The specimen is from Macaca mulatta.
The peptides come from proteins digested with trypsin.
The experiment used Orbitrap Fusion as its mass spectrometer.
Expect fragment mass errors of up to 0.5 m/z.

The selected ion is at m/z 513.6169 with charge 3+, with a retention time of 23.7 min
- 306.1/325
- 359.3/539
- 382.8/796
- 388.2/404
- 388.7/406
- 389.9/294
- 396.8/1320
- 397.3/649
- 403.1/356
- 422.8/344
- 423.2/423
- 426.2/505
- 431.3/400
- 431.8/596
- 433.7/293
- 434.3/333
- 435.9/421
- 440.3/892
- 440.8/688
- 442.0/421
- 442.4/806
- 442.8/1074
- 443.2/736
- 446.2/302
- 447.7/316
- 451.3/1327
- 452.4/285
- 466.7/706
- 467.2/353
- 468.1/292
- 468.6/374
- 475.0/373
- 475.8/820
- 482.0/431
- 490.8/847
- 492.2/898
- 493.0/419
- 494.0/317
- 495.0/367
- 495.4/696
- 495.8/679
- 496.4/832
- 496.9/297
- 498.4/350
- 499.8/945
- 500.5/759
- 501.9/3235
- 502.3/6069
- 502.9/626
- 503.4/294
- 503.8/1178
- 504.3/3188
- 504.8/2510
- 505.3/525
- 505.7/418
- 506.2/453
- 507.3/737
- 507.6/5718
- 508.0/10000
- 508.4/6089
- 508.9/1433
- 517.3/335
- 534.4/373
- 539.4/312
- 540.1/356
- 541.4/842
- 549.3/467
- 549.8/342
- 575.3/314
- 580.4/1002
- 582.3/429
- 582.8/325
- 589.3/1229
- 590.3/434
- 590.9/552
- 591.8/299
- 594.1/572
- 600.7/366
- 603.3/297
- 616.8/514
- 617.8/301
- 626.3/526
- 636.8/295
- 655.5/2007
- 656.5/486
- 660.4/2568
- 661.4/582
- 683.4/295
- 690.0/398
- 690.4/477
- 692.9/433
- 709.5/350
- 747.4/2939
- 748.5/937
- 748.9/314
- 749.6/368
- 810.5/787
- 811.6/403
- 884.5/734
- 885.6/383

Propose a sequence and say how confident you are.
(tmtpro)-HVNHSATEALR
Estimated confidence: 99%

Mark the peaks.
y3 = 359.3 | b4++ = 396.8 | b5++ = 440.3 | b1 = 442.4 | y8++ = 442.8 | b6++ = 475.8 | y9-H2O++ = 490.8 | y9++ = 499.8 | precursor-H2O+++ = 508.0 | b2 = 541.4 | y5 = 589.3 | y5 M+1 = 590.3 | b3 = 655.5 | b3 M+1 = 656.5 | y6 = 660.4 | y6 M+1 = 661.4 | y7 = 747.4 | y7 M+1 = 748.5 | y8 = 884.5 | y8 M+1 = 885.6

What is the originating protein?
Sperm associated antigen 11B (SPAG11B, A0A5F7ZHF7), residues 71 to 81; the same sequence is also encoded elsewhere (other genes: 2).

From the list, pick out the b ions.
b1, b2, b3, b4, b5 and b6.